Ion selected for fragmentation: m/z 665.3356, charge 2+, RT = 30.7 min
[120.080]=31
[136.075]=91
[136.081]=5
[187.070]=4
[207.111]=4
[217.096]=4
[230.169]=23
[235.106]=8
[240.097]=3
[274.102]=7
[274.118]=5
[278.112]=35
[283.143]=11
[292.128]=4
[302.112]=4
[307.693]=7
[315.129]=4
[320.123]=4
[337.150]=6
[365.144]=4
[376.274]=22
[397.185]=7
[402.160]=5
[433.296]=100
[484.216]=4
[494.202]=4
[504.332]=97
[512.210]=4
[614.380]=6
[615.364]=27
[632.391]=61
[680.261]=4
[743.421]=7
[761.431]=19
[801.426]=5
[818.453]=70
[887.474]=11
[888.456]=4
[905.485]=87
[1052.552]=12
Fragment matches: 376.274 y1+, 433.296 y2+, 504.332 y3+, 632.391 y4+, 761.431 y5+, 818.453 y6+, 905.485 y7+, 1052.552 y8+, 278.112 b3+, 512.210 b5+, 614.380 y4-H2O+, 615.364 y4-NH3+, 743.421 y5-H2O+, 801.426 y6-NH3+, 887.474 y7-H2O+, 888.456 y7-NH3+, 494.202 b5-H2O+, 680.261 b7-H2O+, 484.216 a5+, 187.070 internal GE, 207.111 internal FS-CO, 217.096 internal FS-H2O, 235.106 internal FS, 274.102 internal SGE, 274.118 internal FSG-H2O, 292.128 internal FSG, 315.129 internal GEQ, 402.160 internal SGEQ, 120.080 imm F, 136.075 imm Y, 230.169 cleaved tag
Plausible peptides:
1. GGYFSGEQAGK[+229.1629]	99%
PTMs: a TMT 6/10/11-plex tag on K11
Chemical formula: C56[13C]4H89N14[15N]O19
Theoretical neutral mass: 1328.6564 Da
Intensity explained: 94%
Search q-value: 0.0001
Residues the ladder does not order: G1-Y3

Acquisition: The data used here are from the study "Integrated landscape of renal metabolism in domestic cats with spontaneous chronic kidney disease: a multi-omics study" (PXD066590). Origin (species): Felis catus. Experimental condition: material: kidney cortex. Proteins were proteolysed with trypsin. Data were collected on Orbitrap Fusion Lumos.